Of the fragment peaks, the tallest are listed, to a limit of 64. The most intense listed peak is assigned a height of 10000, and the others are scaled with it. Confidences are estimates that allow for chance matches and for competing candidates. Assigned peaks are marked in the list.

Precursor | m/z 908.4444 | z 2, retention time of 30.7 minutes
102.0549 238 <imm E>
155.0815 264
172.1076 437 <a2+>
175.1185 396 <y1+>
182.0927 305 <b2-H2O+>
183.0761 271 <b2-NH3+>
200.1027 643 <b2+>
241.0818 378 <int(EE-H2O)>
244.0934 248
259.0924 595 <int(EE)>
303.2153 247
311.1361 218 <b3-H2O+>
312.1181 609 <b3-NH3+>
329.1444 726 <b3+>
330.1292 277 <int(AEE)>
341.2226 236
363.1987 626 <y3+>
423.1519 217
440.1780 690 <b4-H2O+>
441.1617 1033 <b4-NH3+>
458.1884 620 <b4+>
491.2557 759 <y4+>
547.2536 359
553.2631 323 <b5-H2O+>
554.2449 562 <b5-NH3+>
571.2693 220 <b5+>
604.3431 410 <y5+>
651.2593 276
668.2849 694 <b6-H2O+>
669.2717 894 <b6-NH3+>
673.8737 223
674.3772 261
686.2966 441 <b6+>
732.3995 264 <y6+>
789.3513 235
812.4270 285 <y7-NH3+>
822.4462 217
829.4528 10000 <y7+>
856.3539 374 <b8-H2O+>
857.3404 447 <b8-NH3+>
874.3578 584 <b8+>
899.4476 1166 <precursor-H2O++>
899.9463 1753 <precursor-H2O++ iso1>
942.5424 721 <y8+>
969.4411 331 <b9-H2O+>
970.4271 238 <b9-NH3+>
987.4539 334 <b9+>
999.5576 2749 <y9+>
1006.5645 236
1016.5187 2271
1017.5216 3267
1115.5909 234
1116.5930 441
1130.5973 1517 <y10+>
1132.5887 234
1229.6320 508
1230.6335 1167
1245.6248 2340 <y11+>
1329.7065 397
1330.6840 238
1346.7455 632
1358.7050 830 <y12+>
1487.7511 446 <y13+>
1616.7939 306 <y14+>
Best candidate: QAEELDMGIPQIQSTR (probable, 90%)
PTMs: none | Molecular formula: C75H126N22O28S | Calculated monoisotopic mass: 1814.8833 Da | Observed mass: 1814.874 Da | Order not shown by the fragments: Q1-A2, S14-T15

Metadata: The sample material stems from Akkermansia muciniphila ATCC BAA-835. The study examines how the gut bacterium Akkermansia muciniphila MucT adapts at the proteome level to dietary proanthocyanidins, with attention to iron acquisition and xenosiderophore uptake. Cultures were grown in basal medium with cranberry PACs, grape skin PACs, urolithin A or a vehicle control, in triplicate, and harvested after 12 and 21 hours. Conditions of this sample: strain: MucT (ATCC BAA-835); material: cells; medium: basal medium; treatment: vehicle control; time: 21 h. Digestion was done with trypsin. Fragmentation by HCD; spectra measured on Orbitrap Exploris 480.